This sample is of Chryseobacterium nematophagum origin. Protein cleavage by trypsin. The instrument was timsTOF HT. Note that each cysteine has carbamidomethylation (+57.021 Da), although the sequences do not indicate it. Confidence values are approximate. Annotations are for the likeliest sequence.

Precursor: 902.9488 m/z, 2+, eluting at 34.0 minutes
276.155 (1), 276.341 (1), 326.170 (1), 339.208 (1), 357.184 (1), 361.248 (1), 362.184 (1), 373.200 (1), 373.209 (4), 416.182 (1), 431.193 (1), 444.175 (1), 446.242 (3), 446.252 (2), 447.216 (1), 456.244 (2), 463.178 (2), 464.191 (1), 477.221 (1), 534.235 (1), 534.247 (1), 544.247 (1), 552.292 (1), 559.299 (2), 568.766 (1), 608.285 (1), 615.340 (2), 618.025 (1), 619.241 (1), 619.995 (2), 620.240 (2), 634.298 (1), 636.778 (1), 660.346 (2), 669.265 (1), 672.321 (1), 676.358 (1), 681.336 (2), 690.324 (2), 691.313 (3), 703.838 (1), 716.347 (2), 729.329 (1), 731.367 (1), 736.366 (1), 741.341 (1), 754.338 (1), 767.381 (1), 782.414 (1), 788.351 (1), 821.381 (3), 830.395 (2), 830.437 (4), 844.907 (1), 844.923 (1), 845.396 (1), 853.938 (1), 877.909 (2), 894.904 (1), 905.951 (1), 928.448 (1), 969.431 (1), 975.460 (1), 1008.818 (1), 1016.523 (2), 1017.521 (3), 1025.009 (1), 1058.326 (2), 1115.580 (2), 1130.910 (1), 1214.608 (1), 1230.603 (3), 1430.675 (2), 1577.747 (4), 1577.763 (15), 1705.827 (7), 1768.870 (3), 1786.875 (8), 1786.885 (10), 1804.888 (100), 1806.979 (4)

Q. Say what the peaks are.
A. 276.155 y2+, 373.209 y3+, 615.340 y5+, 830.437 y7+, 1016.523 y8+, 1115.580 y9+, 1230.603 y10+, 1430.675 y12+, 1577.763 y13+, 1705.827 y14+, 446.242 b4+, 975.460 b8+, 844.907 y14-NH3++, 821.381 b14-NH3++, 1804.888 prec+

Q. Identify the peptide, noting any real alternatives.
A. VQFAEDVWNTKNPEK, almost certain